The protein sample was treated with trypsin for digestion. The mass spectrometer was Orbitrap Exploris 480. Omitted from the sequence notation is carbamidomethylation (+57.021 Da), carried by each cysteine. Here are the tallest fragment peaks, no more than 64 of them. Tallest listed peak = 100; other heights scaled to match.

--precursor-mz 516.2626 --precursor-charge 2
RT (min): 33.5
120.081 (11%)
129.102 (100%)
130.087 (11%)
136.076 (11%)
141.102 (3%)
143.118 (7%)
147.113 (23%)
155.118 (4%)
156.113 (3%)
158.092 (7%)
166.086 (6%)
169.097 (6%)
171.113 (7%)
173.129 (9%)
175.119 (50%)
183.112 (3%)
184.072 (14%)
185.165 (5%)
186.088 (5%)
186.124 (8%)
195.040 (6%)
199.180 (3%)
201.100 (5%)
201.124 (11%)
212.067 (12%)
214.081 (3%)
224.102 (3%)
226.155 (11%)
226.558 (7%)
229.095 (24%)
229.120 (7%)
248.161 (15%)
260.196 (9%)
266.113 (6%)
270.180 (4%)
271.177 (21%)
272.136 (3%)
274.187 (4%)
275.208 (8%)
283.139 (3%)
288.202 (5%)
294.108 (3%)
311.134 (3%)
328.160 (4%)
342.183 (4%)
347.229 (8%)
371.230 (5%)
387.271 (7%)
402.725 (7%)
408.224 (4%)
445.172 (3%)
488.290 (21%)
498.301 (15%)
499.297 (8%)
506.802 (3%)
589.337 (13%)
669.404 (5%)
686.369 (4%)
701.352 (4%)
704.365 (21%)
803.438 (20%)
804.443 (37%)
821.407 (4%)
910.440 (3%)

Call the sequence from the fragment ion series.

Converting the precursor at m/z 516.2626 (2+) to neutral mass gives 1030.511 Da.

y series, reading in from the C-terminus, initial value water plus a proton (19.018):
y1 147.113: +128.095 = K
y2 260.196: +113.083 = L/I
y4 488.290: +228.094 = a gap that may be D + L/I, or E + V, or M + P, or N + N (this step gives no order)
y5 589.337: +101.047 = T
y6 704.365: +115.028 = D
y7 803.438: +99.073 = V
Spacing between the final y ion and MH+: 228.08 = a gap that may be M + P, or N + N (this step gives no order)

b series, N-terminal residue first, counted from a proton (1.007):
b2 229.095: +228.088 = a gap that may be M + P, or N + N (this step gives no order)
b3 328.160: +99.065 = V

Reading, N- to C-terminus: <gap 228.088>VDT<gap 228.094>LK (unresolved stretches are given as masses). Read L as L or I.

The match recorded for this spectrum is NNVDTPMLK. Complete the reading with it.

The gap of 228.088 is NN, calculated 228.086.
The gap of 228.094 is PM, calculated 228.093.
Total: 1030.512 Da calculated, 1030.511 Da from the precursor.

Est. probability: 99%
Identified fragments: {"129.102": "y1-H2O", "130.087": "y1-NH3", "147.113": "y1", "201.100": "a2", "212.067": "b2-NH3", "229.095": "b2", "260.196": "y2", "311.134": "b3-NH3", "328.160": "b3", "342.183": "int. PML", "445.172": "int. DTPM", "488.290": "y4", "589.337": "y5", "704.365": "y6", "803.438": "y7"}